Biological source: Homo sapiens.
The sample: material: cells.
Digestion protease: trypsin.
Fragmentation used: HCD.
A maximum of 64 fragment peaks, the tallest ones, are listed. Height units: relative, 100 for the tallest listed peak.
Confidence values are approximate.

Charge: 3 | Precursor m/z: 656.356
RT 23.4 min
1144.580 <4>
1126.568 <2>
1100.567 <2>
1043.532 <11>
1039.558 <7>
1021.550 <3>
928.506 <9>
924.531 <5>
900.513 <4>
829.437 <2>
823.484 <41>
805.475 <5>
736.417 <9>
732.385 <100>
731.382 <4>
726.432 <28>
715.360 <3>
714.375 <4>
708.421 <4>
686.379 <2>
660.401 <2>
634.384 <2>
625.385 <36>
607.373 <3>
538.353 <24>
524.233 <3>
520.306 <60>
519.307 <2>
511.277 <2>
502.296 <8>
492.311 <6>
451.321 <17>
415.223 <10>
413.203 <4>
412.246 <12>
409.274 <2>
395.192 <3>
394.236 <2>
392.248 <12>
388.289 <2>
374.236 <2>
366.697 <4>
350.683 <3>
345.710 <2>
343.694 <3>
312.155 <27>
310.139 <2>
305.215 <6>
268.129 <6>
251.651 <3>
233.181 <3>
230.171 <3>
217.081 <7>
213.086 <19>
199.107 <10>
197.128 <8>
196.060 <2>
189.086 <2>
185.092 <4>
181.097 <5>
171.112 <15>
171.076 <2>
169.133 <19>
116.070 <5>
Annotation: 732.39 is b4, 520.31 is b2, 823.48 is y5, 625.39 is y3, 726.43 is y4, 312.16 is DPV internal, 538.35 is y2, 169.13 is PV-CO internal, 213.09 is PD internal, 451.32 is y1, 171.11 is TP-CO internal, 412.25 is y5 2+, 392.25 is b1, 1043.53 is b7, 199.11 is TP internal, 928.51 is b6, 197.13 is PV internal, 502.30 is b2-H2O, 1039.56 is y7, 217.08 is DT internal, 492.31 is a2, 305.22 is tag ion, 181.10 is TP-H2O internal, 805.48 is y5-H2O, 924.53 is y6, 900.51 is a6, 185.09 is PD-CO internal, 714.38 is b4-H2O, 413.20 is PVDT internal, 1144.58 is b8, 708.42 is y4-H2O, 1021.55 is y7-H2O, 524.23 is PDPVD internal, 715.36 is b4-NH3, 607.37 is y3-H2O, 171.08 is TS-H2O internal, 829.44 is b5, 1126.57 is b8-H2O, 310.14 is PDP internal, 511.28 is y7-H2O 2+, 189.09 is TS internal
Top candidate: [TMTpro]-SQPDPVDTPTSSK[TMTpro]
Confidence in the match: very strong, 99%
Modified residues: a TMTpro tag on the N-terminus and a TMTpro tag on K13
Theoretical neutral mass: 1966.0504 Da
Intensity explained: 88%
Backbone bonds with an ion: 11 of 12
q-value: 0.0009
Protein's organism: Homo sapiens